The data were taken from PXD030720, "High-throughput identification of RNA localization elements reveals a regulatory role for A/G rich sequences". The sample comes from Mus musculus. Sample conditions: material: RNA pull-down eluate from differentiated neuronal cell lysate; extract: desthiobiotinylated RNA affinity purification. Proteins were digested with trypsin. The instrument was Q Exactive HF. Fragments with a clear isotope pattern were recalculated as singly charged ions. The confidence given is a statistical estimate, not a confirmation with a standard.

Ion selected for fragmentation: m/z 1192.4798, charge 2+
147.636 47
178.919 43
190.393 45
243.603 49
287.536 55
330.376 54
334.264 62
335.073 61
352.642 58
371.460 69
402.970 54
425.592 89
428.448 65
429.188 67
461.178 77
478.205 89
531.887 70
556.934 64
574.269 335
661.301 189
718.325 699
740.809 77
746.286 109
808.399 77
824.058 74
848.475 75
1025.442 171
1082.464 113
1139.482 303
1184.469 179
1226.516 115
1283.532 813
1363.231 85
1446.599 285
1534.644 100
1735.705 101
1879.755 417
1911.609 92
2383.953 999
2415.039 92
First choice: GGGGGGYGSGGSSYGSGGGSYGSGGGGGGGR, strong
PTMs: none
Elemental formula: C93H134N34O41
Calculated monoisotopic mass: 2382.9446 Da
Matched intensity: 62%
Cleavages seen: 9 of 30
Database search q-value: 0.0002
Protein: Keratin, type II cytoskeletal 1 (KRT1, P04264)
Organism: Homo sapiens
Observed mass: 2382.945 Da
Order not shown by the fragments: G1-S13, G19-Y21, G24-R31
Annotated peaks: {"y8+": 574.269, "y9+": 661.301, "y10+": 718.325, "b11-H2O+": 746.286, "y13+": 1025.442, "y14+": 1082.464, "y15+": 1139.482, "y16+": 1226.516, "y17+": 1283.532, "y18+": 1446.599, "precursor+": 2383.953}